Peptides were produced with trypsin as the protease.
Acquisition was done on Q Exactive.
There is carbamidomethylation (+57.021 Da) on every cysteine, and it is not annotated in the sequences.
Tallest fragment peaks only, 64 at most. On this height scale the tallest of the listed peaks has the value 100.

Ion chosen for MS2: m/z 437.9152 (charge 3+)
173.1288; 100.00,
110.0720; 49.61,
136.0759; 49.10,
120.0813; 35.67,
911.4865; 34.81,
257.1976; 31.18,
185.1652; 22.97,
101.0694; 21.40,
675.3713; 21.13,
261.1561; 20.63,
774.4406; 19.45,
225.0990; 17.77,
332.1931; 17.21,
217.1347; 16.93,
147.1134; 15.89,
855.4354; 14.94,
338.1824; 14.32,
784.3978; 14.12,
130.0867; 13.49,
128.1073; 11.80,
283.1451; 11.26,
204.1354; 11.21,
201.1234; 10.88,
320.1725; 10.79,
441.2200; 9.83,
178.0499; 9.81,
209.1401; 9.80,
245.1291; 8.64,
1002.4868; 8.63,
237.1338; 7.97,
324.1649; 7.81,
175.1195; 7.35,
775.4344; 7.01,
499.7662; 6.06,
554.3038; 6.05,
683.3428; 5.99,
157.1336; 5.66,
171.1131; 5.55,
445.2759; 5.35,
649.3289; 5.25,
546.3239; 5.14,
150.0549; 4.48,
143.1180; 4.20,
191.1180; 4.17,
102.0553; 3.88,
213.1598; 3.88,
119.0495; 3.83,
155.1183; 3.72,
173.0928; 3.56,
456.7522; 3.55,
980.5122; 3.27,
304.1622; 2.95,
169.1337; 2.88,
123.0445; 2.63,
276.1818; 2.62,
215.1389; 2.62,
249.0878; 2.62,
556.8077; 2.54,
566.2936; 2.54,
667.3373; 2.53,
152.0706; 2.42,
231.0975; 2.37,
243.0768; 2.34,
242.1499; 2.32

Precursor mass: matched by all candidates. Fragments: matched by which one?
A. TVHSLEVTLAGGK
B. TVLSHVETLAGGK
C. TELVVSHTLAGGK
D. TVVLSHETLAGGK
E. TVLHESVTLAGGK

(B)

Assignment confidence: 0.99
Peak labels:
- 102.0553: immonium E
- 110.0720: immonium H
- 130.0867: y_1-NH3
- 147.1134: y_1
- 173.1288: a_2
- 185.1652: VL-CO internal
- 201.1234: b_2
- 204.1354: y_2
- 209.1401: HV-CO internal
- 213.1598: VL internal
- 215.1389: TL internal
- 225.0990: SH internal
- 231.0975: ET internal
- 237.1338: HV internal
- 242.1499: LAG internal
- 261.1561: y_3
- 324.1649: SHV internal
- 332.1931: y_4
- 338.1824: y_7^2
- 445.2759: y_5
- 499.7662: y_10^2
- 546.3239: y_6
- 675.3713: y_7
- 774.4406: y_8
- 911.4865: y_9
- 980.5122: y_10-H2O